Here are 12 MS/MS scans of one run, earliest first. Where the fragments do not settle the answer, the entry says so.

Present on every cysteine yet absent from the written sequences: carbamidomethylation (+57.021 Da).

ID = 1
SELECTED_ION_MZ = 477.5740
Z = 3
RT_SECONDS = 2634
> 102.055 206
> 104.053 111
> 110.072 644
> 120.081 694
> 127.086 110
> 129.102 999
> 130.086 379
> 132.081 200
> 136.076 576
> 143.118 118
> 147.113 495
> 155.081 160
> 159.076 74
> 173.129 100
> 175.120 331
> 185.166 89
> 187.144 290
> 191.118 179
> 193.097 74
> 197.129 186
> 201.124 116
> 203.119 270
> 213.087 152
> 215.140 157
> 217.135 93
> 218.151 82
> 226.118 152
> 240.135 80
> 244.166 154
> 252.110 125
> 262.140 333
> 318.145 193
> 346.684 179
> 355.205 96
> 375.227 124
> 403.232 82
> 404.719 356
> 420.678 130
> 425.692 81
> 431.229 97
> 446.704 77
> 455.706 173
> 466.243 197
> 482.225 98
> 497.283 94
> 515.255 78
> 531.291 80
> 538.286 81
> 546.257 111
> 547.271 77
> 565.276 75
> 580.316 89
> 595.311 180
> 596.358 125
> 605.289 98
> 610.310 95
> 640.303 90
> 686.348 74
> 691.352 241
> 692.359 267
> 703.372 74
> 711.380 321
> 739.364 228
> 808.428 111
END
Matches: none found

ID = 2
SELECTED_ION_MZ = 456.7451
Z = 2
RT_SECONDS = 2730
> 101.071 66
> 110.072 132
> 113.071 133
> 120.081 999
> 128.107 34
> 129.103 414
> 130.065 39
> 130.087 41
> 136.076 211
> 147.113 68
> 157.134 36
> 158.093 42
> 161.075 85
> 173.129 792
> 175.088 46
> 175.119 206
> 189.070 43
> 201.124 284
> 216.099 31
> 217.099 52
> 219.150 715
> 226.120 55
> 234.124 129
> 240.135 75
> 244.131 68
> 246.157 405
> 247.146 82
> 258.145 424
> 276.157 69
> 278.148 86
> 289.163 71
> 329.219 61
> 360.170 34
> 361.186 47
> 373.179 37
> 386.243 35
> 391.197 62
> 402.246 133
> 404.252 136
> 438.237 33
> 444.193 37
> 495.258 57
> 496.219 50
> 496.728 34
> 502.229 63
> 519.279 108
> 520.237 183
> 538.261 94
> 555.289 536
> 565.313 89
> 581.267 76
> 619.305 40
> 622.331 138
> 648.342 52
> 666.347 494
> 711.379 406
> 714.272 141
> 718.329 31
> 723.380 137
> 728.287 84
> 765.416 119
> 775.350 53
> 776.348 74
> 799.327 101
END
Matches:
* FVFDKEK - 0.98
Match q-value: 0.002
Stretches of unproven order: none
Marked peaks:
147.113  y1 +K
276.157  y2 +E
404.252  y3 +K
519.279  y4 +D
666.347  y5 +F
765.416  y6 +V
247.146  b2 +FV
129.103  y1-H2O
130.087  y1-NH3
258.145  y2-H2O
386.243  y3-H2O
648.342  y5-H2O
219.150  a2
391.197  internal FDK
120.081  imm F

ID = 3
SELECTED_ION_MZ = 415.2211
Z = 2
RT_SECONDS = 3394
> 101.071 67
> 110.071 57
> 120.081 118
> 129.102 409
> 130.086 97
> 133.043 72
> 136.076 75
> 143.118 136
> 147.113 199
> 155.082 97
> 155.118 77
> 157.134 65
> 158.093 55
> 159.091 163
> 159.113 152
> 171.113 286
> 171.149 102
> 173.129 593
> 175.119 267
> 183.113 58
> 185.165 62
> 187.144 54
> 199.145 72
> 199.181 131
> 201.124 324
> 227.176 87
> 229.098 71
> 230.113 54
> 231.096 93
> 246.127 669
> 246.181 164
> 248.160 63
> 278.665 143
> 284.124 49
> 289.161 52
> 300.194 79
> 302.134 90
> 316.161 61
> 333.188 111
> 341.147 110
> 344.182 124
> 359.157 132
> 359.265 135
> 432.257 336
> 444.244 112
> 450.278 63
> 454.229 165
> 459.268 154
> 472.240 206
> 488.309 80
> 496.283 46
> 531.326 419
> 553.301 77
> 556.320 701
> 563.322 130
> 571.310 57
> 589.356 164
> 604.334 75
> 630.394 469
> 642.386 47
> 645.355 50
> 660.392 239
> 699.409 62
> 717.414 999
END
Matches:
* CLPGIGGR - 0.60
Marked peaks:
175.119  y1 +R
289.161  y3 +GG
459.268  y5 +GI
556.320  y6 +P
278.665  y6²⁺
158.093  y1-NH3
133.043  a1
246.127  a2

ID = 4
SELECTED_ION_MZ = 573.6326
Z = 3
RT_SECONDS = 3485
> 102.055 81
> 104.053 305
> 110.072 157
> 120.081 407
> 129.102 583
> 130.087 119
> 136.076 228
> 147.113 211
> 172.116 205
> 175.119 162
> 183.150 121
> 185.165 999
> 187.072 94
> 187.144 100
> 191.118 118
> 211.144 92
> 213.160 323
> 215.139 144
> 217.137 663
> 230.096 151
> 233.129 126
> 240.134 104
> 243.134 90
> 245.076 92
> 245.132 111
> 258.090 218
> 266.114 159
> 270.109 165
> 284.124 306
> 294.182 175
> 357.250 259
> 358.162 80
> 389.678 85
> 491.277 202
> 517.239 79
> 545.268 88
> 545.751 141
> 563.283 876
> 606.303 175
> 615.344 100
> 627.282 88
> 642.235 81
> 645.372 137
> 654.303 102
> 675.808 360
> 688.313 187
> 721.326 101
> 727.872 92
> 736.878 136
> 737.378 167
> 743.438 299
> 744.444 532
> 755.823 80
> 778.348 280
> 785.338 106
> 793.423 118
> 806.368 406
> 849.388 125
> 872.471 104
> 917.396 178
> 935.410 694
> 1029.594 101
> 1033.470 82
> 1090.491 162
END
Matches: unassigned
Several fragments fit a peptide of similar m/z: IPCPYGPSAGDDGMRK, charge 3, m/z 574.26; its peaks: y1 147.113, b2 211.144, y4 491.277, y5 606.303, b6 688.313, y6 721.326, y7 778.348, y8 849.388, y10 1033.470, y11 1090.491

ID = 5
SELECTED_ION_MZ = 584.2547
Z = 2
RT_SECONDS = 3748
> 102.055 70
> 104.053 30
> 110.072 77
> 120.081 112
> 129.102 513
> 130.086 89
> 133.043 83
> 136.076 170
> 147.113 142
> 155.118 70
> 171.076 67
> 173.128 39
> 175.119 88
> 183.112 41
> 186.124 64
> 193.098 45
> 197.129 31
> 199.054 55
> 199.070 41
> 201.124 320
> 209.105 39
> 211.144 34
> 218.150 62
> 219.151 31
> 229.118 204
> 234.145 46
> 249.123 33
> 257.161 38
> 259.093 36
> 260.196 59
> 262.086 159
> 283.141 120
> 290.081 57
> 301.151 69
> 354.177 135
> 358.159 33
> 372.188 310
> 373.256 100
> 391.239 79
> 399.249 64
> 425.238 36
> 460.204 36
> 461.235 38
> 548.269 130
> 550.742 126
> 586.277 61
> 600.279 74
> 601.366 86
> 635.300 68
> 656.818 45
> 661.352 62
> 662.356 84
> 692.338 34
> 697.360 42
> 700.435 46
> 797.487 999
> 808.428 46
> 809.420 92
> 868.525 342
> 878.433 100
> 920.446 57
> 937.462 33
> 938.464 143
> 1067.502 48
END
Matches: no confident match

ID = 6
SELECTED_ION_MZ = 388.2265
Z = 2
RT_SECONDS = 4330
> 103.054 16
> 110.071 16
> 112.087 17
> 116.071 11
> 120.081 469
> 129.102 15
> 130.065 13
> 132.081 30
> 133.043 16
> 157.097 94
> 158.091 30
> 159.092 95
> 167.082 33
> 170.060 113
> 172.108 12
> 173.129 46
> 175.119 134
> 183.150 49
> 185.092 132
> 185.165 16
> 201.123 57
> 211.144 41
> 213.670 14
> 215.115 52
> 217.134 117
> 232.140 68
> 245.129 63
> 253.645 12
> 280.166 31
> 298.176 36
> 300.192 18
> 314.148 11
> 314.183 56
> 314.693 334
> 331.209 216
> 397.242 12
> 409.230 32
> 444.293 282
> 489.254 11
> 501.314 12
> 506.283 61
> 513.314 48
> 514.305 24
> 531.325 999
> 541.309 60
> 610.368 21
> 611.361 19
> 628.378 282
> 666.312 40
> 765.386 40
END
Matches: unassigned

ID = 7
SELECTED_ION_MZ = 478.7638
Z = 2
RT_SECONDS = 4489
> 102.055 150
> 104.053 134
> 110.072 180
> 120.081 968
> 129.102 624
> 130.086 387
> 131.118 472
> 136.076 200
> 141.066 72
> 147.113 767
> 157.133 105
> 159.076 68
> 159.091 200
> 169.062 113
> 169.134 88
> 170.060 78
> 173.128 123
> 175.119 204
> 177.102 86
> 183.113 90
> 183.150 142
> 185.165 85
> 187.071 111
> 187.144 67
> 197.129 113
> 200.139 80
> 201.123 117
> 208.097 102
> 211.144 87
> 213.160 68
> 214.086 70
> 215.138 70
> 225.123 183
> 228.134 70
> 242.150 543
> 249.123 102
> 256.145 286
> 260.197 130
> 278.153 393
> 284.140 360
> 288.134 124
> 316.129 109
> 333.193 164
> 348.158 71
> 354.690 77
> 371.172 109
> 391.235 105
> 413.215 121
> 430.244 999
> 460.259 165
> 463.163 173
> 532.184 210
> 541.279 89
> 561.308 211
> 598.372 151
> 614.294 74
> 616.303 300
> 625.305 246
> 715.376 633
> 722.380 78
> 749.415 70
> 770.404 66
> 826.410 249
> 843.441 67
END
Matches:
* LQVGEPWK - 0.95
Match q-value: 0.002
Stretches of unproven order: G4-E5
Marked peaks:
147.113  y1 +K
333.193  y2 +W
430.244  y3 +P
616.303  y5 +GE
715.376  y6 +V
843.441  y7 +Q
242.150  b2 +LQ
129.102  y1-H2O
130.086  y1-NH3
413.215  y3-NH3
541.279  y4-H2O
826.410  y7-NH3
225.123  b2-NH3
102.055  imm E
159.091  imm W

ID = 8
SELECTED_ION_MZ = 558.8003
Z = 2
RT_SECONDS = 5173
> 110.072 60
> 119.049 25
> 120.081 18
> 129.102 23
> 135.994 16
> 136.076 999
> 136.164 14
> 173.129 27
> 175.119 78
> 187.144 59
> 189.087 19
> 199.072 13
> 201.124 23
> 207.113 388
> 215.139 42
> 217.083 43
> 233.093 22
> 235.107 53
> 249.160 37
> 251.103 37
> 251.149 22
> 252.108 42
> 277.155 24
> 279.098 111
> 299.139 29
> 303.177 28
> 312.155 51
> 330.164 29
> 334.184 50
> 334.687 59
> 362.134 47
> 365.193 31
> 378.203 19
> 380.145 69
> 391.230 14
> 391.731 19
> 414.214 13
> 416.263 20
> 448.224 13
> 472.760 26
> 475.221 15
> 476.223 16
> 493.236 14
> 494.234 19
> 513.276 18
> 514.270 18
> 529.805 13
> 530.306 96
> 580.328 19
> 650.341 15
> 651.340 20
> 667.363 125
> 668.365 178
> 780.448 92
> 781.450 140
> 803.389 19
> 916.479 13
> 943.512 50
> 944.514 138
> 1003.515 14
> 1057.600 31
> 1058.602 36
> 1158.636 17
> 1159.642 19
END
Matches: not identified

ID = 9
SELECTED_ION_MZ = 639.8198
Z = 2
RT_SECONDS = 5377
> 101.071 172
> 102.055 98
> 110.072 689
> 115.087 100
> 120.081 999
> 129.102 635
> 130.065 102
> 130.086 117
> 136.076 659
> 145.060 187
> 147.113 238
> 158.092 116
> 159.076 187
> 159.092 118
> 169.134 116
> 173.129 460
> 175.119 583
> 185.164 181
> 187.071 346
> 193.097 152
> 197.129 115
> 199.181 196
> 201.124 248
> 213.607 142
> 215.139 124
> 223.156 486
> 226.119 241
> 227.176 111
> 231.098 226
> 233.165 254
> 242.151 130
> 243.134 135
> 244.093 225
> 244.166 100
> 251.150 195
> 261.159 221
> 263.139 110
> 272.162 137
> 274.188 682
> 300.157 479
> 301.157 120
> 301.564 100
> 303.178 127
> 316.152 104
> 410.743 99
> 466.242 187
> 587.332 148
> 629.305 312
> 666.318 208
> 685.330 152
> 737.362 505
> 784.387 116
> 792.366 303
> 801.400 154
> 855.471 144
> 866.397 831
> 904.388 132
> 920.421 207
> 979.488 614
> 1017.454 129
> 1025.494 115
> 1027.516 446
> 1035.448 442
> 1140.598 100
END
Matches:
* DAIIEAYNDVR - 0.95
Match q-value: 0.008
Stretches of unproven order: D1-A2, Y7-D9
Marked peaks:
175.119  y1 +R
274.188  y2 +V
666.318  y5 +YND
737.362  y6 +A
866.397  y7 +E
979.488  y8 +I
187.071  b2 +DA
300.157  b3 +I
158.092  y1-NH3
159.076  a2
272.162  a3
102.055  imm E
136.076  imm Y

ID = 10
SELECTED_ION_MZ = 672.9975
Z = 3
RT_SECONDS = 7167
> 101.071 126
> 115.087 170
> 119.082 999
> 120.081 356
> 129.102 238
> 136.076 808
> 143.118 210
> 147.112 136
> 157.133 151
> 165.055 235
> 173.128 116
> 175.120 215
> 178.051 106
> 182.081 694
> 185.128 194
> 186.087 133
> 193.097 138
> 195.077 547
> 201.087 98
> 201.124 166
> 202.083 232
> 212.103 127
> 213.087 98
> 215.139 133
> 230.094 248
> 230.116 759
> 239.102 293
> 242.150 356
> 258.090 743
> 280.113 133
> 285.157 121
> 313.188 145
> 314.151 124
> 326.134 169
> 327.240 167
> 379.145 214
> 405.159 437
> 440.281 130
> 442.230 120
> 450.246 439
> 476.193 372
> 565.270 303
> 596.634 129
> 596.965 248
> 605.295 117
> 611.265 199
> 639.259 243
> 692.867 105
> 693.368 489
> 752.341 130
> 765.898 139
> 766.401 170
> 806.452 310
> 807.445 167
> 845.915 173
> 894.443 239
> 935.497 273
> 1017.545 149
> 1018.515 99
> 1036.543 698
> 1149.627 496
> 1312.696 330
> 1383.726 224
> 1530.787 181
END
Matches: none found

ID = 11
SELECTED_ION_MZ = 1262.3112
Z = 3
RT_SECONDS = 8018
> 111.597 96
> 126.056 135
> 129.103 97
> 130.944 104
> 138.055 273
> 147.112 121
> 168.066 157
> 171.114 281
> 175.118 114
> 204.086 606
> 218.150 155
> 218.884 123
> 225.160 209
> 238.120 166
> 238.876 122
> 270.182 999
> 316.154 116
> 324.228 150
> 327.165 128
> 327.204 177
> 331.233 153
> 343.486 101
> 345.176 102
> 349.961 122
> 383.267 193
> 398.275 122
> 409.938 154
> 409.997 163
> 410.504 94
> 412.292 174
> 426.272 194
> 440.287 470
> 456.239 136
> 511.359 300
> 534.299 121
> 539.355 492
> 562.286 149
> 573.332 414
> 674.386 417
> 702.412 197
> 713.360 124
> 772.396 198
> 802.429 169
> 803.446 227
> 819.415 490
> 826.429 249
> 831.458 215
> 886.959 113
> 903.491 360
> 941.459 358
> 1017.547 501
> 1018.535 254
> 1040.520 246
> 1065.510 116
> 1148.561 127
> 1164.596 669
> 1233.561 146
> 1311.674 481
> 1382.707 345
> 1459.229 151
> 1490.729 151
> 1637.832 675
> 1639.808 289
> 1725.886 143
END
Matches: not identified

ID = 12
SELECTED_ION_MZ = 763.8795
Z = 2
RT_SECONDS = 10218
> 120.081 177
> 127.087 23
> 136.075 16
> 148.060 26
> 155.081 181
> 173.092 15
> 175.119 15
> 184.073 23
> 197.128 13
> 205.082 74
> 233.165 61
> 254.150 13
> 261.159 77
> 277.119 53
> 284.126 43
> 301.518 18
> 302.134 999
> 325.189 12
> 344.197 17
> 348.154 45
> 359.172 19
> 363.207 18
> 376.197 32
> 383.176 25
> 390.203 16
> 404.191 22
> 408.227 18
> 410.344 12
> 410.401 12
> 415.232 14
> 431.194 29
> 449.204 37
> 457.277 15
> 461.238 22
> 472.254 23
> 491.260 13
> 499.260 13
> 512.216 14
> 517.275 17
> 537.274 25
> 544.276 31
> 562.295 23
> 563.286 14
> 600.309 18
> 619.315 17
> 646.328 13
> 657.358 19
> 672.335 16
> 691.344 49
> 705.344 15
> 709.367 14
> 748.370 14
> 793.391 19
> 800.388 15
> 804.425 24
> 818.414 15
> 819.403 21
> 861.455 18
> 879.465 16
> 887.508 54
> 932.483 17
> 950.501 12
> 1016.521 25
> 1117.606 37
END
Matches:
* GPGFYTRGPGFNTR - 0.80
Marked peaks:
175.119  y1 +R
390.203  y3 +NT
537.274  y4 +F
691.344  y6 +PG
748.370  y7 +G
155.081  b2 +GP
359.172  b4 +GF
127.087  a2
120.081  imm F
136.075  imm Y

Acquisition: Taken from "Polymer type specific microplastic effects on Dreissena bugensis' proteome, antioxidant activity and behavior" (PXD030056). organism=Dreissena rostriformis bugensis. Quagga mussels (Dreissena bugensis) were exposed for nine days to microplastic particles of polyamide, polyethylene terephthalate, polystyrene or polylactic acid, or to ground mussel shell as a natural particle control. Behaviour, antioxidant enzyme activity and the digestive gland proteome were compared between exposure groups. Digestive gland lysed in urea/thiourea/CHAPS buffer, sonicated, reduced, alkylated and trypsin-digested in solution; nano-LC on PepMap C18 (50 cm) with 170 min gradient; Q Exactive HF-X data-dependent acquisition, top 15. Sample conditions: material: digestive gland. The proteins had been digested by trypsin. Which instrument? Q Exactive HF-X.